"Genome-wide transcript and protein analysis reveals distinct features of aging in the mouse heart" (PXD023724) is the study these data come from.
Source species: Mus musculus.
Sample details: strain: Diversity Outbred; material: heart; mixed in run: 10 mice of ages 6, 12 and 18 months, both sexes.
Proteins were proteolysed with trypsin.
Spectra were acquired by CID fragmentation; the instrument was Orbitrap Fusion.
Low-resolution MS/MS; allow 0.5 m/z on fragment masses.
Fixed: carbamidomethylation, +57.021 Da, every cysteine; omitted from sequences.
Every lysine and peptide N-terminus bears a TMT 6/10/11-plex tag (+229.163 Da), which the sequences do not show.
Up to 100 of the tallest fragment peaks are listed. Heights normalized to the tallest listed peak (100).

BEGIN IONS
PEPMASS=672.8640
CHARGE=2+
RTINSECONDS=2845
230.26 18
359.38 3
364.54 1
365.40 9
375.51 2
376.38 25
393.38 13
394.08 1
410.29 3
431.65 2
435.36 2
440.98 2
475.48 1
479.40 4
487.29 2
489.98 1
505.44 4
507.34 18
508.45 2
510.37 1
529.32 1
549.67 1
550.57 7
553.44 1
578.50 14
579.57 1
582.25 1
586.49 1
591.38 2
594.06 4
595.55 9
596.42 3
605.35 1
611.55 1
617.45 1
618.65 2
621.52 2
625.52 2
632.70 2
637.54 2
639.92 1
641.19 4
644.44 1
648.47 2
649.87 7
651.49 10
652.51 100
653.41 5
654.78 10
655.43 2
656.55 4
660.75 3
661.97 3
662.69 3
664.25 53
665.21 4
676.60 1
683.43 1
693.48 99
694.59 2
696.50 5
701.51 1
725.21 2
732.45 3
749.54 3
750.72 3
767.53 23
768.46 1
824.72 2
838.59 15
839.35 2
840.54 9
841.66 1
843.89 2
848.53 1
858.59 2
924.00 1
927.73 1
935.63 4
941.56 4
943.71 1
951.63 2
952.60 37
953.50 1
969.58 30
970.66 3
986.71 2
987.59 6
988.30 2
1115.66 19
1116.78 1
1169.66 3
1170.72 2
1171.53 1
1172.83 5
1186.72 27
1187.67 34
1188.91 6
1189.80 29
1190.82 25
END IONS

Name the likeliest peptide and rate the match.
YNADFEK - 0.99

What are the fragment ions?
y1 376.38; y2 505.44; y3 652.51; y4 767.53; y5 838.59; y6 952.60; b1 393.38; b2 507.34; b3 578.50; b4 693.48; b5 840.54; b6 969.58; y1-NH3 359.38; y4-H2O 749.54; y6-NH3 935.63; b6-H2O 951.63; a1 365.40; a2 479.40; a3 550.57; a6 941.56; precursor-H2O^2 664.25; b2 isotope 508.45; b3 isotope 579.57; y3 isotope 653.41; b4 isotope 694.59; y4 isotope 768.46; b5 isotope 841.66; y6 isotope 953.50; b6 isotope 970.66

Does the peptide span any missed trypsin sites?
There are none.

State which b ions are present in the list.
b1, b2, b3, b4, b5 and b6.

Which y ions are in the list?
y1, y2, y3, y4, y5 and y6.

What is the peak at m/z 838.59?
What appears at m/z 838.59 is y5, namely the last 5 residues (ADFEK), charge 1+.